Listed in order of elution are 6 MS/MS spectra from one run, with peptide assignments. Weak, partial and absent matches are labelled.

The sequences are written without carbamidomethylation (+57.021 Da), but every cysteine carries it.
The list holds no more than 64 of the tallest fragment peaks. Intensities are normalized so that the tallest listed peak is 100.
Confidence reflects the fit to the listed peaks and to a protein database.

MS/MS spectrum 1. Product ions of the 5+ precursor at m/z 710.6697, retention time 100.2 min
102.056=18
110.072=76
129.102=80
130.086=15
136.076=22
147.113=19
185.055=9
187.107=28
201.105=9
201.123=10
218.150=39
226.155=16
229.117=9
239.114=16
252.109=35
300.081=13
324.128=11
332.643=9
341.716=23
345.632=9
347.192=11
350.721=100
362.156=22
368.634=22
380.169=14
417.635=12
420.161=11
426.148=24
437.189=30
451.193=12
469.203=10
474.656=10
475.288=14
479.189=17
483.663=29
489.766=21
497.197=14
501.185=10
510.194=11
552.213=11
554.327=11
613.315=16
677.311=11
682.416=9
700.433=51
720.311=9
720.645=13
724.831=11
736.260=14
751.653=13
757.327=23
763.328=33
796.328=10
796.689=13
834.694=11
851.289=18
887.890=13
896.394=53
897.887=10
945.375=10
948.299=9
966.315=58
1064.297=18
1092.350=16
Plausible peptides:
- HNQGDS[+79.9663]DDDVEETHPMDGNDS[+79.9663]DYDPKKEAK selected as M+1 (confident)
Peak identities:
102.056=18 "E immonium"
110.072=76 "H immonium"
129.102=80 "y1-H2O"
130.086=15 "y1-NH3"
136.076=22 "Y immonium"
147.113=19 "y1"
185.055=9 "?"
187.107=28 "?"
201.105=9 "?"
201.123=10 "y2-NH3"
218.150=39 "y2"
226.155=16 "int PK"
229.117=9 "int VE"
239.114=16 "int TH"
252.109=35 "b2"
300.081=13 "?"
324.128=11 "?"
332.643=9 "?"
341.716=23 "y6-H2O^2"
345.632=9 "?"
347.192=11 "y3"
350.721=100 "y6^2"
362.156=22 "b3-H2O"
368.634=22 "b7-H3PO4^2"
380.169=14 "b3"
417.635=12 "?"
420.161=11 "b4-NH3"
426.148=24 "b8-H3PO4^2"
437.189=30 "b4"
451.193=12 "?"
469.203=10 "?"
474.656=10 "?"
475.288=14 "y4"
479.189=17 "?"
483.663=29 "b9-H3PO4^2"
489.766=21 "y8^2"
497.197=14 "int EETH"
501.185=10 "?"
510.194=11 "?"
552.213=11 "b5"
554.327=11 "int PKKEA"
613.315=16 "?"
677.311=11 "?"
682.416=9 "?"
700.433=51 "y6"
720.311=9 "?"
720.645=13 "?"
724.831=11 "y13-H3PO4^2"
736.260=14 "b7-H3PO4"
751.653=13 "?"
757.327=23 "?"
763.328=33 "?"
796.328=10 "?"
796.689=13 "?"
834.694=11 "?"
851.289=18 "b8-H3PO4"
887.890=13 "?"
896.394=53 "y16-H3PO4^2"
897.887=10 "?"
945.375=10 "?"
948.299=9 "?"
966.315=58 "b9-H3PO4"
1064.297=18 "b9"
1092.350=16 "?"

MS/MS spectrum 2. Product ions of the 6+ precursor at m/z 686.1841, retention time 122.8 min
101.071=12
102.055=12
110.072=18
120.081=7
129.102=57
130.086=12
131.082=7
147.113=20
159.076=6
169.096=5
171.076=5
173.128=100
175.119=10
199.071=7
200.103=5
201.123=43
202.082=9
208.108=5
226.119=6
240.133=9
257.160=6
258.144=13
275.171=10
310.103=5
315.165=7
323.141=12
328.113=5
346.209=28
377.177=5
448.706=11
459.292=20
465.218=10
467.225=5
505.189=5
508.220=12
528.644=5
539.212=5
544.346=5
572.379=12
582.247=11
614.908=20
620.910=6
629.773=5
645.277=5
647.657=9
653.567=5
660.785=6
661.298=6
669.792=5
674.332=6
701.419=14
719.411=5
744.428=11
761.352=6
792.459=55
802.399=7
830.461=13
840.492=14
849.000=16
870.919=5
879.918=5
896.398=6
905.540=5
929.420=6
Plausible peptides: unknown

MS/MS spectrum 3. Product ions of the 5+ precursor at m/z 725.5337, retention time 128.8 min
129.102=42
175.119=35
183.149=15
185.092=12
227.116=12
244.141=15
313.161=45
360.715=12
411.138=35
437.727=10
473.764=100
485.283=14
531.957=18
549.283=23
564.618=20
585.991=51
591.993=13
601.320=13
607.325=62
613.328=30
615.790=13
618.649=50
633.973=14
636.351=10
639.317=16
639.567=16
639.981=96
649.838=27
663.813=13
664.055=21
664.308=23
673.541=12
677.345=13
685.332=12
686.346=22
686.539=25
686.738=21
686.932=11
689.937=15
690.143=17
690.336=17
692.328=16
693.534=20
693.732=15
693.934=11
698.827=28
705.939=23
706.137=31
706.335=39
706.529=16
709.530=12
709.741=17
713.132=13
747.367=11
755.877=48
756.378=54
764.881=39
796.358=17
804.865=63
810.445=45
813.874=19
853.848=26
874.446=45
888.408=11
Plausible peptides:
- SRS[+79.9663]PITTNHRPS[+79.9663]PDPEQRPLRS[+79.9663]PLDNM[+15.9949]IR (leaning)
Peak identities:
129.102=42 "?"
175.119=35 "y1"
183.149=15 "?"
185.092=12 "?"
227.116=12 "b2-NH3"
244.141=15 "b2"
313.161=45 "b3-H3PO4"
360.715=12 "?"
411.138=35 "b3"
437.727=10 "y7^2"
473.764=100 "?"
485.283=14 "y4-CH4SO"
531.957=18 "?"
549.283=23 "y4"
564.618=20 "y13^3"
585.991=51 "?"
591.993=13 "?"
601.320=13 "?"
607.325=62 "?"
613.328=30 "?"
615.790=13 "b10^2"
618.649=50 "?"
633.973=14 "?"
636.351=10 "?"
639.317=16 "?"
639.567=16 "?"
639.981=96 "y15^3"
649.838=27 "?"
663.813=13 "?"
664.055=21 "?"
664.308=23 "y5"
673.541=12 "?"
677.345=13 "?"
685.332=12 "?"
686.346=22 "?"
686.539=25 "?"
686.738=21 "?"
686.932=11 "?"
689.937=15 "?"
690.143=17 "?"
690.336=17 "?"
692.328=16 "?"
693.534=20 "?"
693.732=15 "?"
693.934=11 "?"
698.827=28 "b12-H3PO4^2"
705.939=23 "parent-H3PO4^5"
706.137=31 "parent-H3PO4^5 iso1"
706.335=39 "parent-H3PO4^5 iso2"
706.529=16 "?"
709.530=12 "?"
709.741=17 "?"
713.132=13 "?"
747.367=11 "?"
755.877=48 "?"
756.378=54 "?"
764.881=39 "?"
796.358=17 "?"
804.865=63 "b14-H3PO4^2"
810.445=45 "y7-CH4SO"
813.874=19 "?"
853.848=26 "b14^2"
874.446=45 "y7"
888.408=11 "?"

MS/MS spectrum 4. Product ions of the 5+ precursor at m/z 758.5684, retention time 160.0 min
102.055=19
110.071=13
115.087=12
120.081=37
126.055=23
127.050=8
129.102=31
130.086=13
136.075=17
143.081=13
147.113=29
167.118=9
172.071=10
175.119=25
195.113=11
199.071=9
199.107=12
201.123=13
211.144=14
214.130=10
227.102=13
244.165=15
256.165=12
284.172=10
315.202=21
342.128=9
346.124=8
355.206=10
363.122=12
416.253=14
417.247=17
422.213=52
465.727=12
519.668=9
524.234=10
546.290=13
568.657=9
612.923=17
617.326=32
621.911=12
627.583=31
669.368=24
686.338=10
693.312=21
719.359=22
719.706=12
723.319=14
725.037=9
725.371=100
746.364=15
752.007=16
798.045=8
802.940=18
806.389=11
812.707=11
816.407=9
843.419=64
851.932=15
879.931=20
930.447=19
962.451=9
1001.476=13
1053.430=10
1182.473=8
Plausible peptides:
- AAIPPPVYEEQDRPRS[+79.9663]PTGPSNSFLANM[+15.9949]GGTVAHK selected as M+1 (tentative)
- AAIPPPVYEEQDRPRSPTGPS[+79.9663]NSFLANM[+15.9949]GGTVAHK selected as M+1 (doubtful)
- AAIPPPVYEEQDRPRSPTGPSNS[+79.9663]FLANM[+15.9949]GGTVAHK selected as M+1 (doubtful)
- AAIPPPVYEEQDRPRSPT[+79.9663]GPSNSFLANM[+15.9949]GGTVAHK selected as M+1 (doubtful)
Peak identities (first sequence):
102.055=19 "E immonium"
110.071=13 "H immonium"
115.087=12 "a2"
120.081=37 "F immonium"
126.055=23 "?"
127.050=8 "?"
129.102=31 "y1-H2O"
130.086=13 "y1-NH3"
136.075=17 "Y immonium"
143.081=13 "b2"
147.113=29 "y1"
167.118=9 "?"
172.071=10 "?"
175.119=25 "?"
195.113=11 "?"
199.071=9 "?"
199.107=12 "?"
201.123=13 "?"
211.144=14 "?"
214.130=10 "?"
227.102=13 "?"
244.165=15 "?"
256.165=12 "b3"
284.172=10 "y2"
315.202=21 "?"
342.128=9 "?"
346.124=8 "?"
355.206=10 "y3"
363.122=12 "?"
416.253=14 "?"
417.247=17 "?"
422.213=52 "?"
465.727=12 "y9^2"
519.668=9 "?"
524.234=10 "?"
546.290=13 "?"
568.657=9 "?"
612.923=17 "?"
617.326=32 "?"
621.911=12 "?"
627.583=31 "?"
669.368=24 "y7"
686.338=10 "?"
693.312=21 "?"
719.359=22 "?"
719.706=12 "?"
723.319=14 "?"
725.037=9 "?"
725.371=100 "?"
746.364=15 "?"
752.007=16 "?"
798.045=8 "?"
802.940=18 "?"
806.389=11 "?"
812.707=11 "?"
816.407=9 "y8"
843.419=64 "?"
851.932=15 "b15-NH3^2"
879.931=20 "?"
930.447=19 "y9"
962.451=9 "?"
1001.476=13 "y10"
1053.430=10 "?"
1182.473=8 "?"

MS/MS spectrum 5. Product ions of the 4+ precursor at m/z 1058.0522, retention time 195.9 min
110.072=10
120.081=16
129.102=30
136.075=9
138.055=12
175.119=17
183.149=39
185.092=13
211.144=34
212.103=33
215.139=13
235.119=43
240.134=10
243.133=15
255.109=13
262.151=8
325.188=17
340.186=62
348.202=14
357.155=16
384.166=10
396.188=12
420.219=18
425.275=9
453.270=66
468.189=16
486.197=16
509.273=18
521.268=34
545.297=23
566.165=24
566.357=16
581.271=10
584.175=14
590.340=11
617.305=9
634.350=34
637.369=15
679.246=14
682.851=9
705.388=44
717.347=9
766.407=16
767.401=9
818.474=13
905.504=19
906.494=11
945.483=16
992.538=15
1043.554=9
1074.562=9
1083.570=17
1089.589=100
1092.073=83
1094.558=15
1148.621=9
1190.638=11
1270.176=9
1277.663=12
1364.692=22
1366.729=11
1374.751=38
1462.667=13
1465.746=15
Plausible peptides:
- QGS[+79.9663]FTIEKPSPNIPIELIPHINKQTSSTPSSLALTSASR selected as M+2 (leaning)
- QGSFTIEKPS[+79.9663]PNIPIELIPHINKQTSSTPSSLALTSASR selected as M+2 (doubtful)
- QGSFT[+79.9663]IEKPSPNIPIELIPHINKQTSSTPSSLALTSASR selected as M+2 (doubtful)
Peak identities (first sequence):
110.072=10 "H immonium"
120.081=16 "F immonium"
129.102=30 "?"
136.075=9 "?"
138.055=12 "?"
175.119=17 "y1"
183.149=39 "int IP-CO"
185.092=13 "int PS"
211.144=34 "int IP"
212.103=33 "int PN"
215.139=13 "int TI"
235.119=43 "int PH"
240.134=10 "?"
243.133=15 "int IE"
255.109=13 "b3-H3PO4"
262.151=8 "y2"
325.188=17 "int PNI"
340.186=62 "int PIE"
348.202=14 "int IPH"
357.155=16 "?"
384.166=10 "?"
396.188=12 "int PSPN"
420.219=18 "y4"
425.275=9 "?"
453.270=66 "int IPIE"
468.189=16 "?"
486.197=16 "?"
509.273=18 "int PSPNI"
521.268=34 "y5"
545.297=23 "y11^2"
566.165=24 "?"
566.357=16 "int PIELI"
581.271=10 "?"
584.175=14 "b5-NH3"
590.340=11 "int PHINK"
617.305=9 "?"
634.350=34 "y6"
637.369=15 "?"
679.246=14 "?"
682.851=9 "y14^2"
705.388=44 "y7"
717.347=9 "?"
766.407=16 "?"
767.401=9 "?"
818.474=13 "y8"
905.504=19 "y9"
906.494=11 "?"
945.483=16 "?"
992.538=15 "y10"
1043.554=9 "y20^2"
1074.562=9 "?"
1083.570=17 "y21-NH3^2"
1089.589=100 "y11"
1092.073=83 "y21^2"
1094.558=15 "?"
1148.621=9 "y22^2"
1190.638=11 "y12"
1270.176=9 "?"
1277.663=12 "y13"
1364.692=22 "y14"
1366.729=11 "?"
1374.751=38 "y26^2"
1462.667=13 "b13-NH3"
1465.746=15 "y15"

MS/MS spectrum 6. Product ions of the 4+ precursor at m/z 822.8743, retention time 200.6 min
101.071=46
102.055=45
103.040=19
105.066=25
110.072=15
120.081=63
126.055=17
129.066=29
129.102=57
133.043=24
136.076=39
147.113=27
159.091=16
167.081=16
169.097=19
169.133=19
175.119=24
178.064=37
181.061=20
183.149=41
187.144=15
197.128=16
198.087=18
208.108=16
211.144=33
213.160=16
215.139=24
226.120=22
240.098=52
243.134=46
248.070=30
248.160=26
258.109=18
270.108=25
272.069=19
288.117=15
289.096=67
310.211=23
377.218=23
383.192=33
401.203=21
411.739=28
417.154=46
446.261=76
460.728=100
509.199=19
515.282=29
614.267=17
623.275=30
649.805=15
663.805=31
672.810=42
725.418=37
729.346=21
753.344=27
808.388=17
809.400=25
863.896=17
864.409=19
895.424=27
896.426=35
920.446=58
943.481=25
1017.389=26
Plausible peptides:
- CQQPRT[+79.9663]PS[+79.9663]PLVLEGTIEQSSPPLS[+79.9663]PTTK (leaning)
Peak identities:
101.071=46 "Q immonium"
102.055=45 "E immonium"
103.040=19 "?"
105.066=25 "?"
110.072=15 "?"
120.081=63 "?"
126.055=17 "?"
129.066=29 "?"
129.102=57 "y1-H2O"
133.043=24 "a1"
136.076=39 "?"
147.113=27 "y1"
159.091=16 "?"
167.081=16 "?"
169.097=19 "?"
169.133=19 "?"
175.119=24 "?"
178.064=37 "?"
181.061=20 "?"
183.149=41 "?"
187.144=15 "?"
197.128=16 "?"
198.087=18 "?"
208.108=16 "?"
211.144=33 "?"
213.160=16 "?"
215.139=24 "?"
226.120=22 "?"
240.098=52 "?"
243.134=46 "?"
248.070=30 "?"
248.160=26 "y2"
258.109=18 "?"
270.108=25 "int EGT-H2O"
272.069=19 "b2-NH3"
288.117=15 "int EGT"
289.096=67 "b2"
310.211=23 "int PLV"
377.218=23 "?"
383.192=33 "?"
401.203=21 "int LEGT"
411.739=28 "y8-H3PO4^2"
417.154=46 "b3"
446.261=76 "y4"
460.728=100 "y8^2"
509.199=19 "b8-H3PO4^2"
515.282=29 "y5-H3PO4"
614.267=17 "b10-H3PO4^2"
623.275=30 "?"
649.805=15 "?"
663.805=31 "b11-H3PO4^2"
672.810=42 "?"
725.418=37 "y7-H3PO4"
729.346=21 "?"
753.344=27 "b6-H3PO4"
808.388=17 "?"
809.400=25 "?"
863.896=17 "b15-H3PO4^2"
864.409=19 "?"
895.424=27 "?"
896.426=35 "?"
920.446=58 "y8"
943.481=25 "?"
1017.389=26 "b8-H3PO4"

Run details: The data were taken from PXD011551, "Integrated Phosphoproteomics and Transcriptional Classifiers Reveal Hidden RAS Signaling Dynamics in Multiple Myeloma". Organism(s): Homo sapiens. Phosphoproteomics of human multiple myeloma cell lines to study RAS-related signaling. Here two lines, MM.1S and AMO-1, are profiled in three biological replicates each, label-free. Sample details: health: multiple myeloma; strain: AMO-1; extract: phosphopeptide enrichment (Fe3+-IMAC). The protein sample was treated with trypsin for digestion. MS instrument: Q Exactive Plus | fragmentation: HCD.